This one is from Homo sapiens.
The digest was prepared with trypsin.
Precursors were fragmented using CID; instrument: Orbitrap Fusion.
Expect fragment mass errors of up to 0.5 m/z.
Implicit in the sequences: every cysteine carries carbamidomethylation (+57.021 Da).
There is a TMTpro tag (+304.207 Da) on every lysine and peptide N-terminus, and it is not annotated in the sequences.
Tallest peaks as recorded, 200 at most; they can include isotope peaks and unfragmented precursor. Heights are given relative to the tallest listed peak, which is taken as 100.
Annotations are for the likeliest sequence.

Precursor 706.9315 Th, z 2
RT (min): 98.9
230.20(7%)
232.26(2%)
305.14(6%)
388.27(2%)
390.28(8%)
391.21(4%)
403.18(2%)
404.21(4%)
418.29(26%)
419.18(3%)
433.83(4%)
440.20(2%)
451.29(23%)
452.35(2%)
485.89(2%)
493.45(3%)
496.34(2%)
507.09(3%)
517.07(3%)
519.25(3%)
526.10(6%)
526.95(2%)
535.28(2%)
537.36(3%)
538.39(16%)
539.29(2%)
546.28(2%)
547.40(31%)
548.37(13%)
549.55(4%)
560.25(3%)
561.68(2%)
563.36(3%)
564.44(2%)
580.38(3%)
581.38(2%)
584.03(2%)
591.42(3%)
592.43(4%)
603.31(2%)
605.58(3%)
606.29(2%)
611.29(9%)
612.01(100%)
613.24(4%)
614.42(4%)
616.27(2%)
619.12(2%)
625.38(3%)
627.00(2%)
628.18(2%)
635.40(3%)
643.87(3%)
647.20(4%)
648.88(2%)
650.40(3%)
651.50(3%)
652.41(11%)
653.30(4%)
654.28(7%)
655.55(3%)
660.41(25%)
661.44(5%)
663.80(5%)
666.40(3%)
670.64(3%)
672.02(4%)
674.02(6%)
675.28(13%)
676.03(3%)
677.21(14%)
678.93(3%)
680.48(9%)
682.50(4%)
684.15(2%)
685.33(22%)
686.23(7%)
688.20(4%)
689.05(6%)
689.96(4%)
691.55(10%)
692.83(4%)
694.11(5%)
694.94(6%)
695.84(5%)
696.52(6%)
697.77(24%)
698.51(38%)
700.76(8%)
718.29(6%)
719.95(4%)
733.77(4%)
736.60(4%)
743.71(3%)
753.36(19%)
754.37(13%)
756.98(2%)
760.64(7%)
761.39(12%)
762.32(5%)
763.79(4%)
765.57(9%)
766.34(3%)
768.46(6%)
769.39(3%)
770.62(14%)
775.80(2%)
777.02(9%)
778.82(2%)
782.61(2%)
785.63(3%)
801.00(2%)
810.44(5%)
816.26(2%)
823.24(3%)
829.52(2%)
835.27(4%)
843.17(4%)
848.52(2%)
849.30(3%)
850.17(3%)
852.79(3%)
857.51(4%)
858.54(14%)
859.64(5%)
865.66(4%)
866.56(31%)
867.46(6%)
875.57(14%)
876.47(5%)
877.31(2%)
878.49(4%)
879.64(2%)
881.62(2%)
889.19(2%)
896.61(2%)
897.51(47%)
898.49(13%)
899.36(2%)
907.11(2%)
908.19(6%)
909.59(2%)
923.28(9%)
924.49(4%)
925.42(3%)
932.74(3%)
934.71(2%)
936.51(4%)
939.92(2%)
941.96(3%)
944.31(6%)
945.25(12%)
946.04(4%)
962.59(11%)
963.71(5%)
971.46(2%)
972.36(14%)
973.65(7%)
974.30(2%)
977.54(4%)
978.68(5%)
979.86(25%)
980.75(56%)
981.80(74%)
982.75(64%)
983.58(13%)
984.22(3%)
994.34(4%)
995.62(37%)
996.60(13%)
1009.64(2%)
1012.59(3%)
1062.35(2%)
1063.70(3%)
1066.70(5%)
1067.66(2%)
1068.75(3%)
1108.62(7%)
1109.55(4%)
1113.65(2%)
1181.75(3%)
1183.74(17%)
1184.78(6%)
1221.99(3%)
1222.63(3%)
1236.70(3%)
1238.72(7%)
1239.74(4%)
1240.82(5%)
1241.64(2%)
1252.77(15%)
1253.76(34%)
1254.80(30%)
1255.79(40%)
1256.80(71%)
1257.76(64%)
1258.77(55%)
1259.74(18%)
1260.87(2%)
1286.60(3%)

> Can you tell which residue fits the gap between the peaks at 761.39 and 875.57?
The gap is 114.18, which matches asparagine (N), residue mass 114.04.

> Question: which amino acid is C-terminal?
Lysine, i.e. K.

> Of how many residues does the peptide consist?
It contains 7 residues.

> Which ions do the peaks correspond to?
y6	995.62
y5	866.56
b2	547.40
b1	418.29
b3	660.41
parent-H2O++	697.77
y1	451.29
y4	753.36
y2	538.39
b5-NH3	858.54
b5	875.57
b2 isotope	548.37
y6 isotope	996.60
b4	761.39
b6	962.59
y3	652.41
a1	390.28
y5 isotope	867.46
b5-NH3 isotope	859.64
b5 isotope	876.47
b3 isotope	661.44
b6 isotope	963.71
b4 isotope	762.32
y3 isotope	653.30
y6-H2O	977.54
b5-H2O	857.51
b1 isotope	419.18
y2 isotope	539.29
y1 isotope	452.35
y5-H2O	848.52

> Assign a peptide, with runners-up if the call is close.
LELTNSK
Probability: 0.85
Alternatives: LEITNSK 0.15
The I/L forms fit the peaks equally well.

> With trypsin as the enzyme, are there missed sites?
Zero.

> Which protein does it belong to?
A-kinase anchor protein 9 (AKAP9, Q99996), residues 378 to 384; it is shared, with other genes numbering 1.